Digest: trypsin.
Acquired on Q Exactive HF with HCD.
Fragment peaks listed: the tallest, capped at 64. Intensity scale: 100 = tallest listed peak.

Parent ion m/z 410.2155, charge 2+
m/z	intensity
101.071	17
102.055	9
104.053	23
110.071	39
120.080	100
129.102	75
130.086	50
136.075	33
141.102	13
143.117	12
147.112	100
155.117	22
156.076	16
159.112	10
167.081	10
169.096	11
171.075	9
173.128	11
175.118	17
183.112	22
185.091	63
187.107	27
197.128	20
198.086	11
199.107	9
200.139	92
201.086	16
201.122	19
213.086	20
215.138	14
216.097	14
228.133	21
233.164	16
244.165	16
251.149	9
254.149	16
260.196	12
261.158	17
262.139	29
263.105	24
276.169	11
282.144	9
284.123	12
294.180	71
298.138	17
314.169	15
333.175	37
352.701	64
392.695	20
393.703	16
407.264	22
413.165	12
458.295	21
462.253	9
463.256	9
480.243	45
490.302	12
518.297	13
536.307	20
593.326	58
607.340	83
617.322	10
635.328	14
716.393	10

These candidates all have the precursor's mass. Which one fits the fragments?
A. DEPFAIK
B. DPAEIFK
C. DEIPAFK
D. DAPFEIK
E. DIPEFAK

B
Matched b and y fragment ions: 3 for A, 9 for B, 3 for C, 5 for D and 2 for E.

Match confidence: 0.99
Labelled peaks: {"102.055": "Imm-E", "120.080": "Imm-F", "129.102": "y1-H2O", "130.086": "y1-NH3", "147.112": "y1", "185.091": "a2", "213.086": "b2", "276.169": "y2-H2O", "284.123": "b3", "294.180": "y2", "298.138": "int(PAE)", "314.169": "int(AEI)", "352.701": "y6^2", "407.264": "y3", "413.165": "b4", "518.297": "y4-H2O", "536.307": "y4", "607.340": "y5"}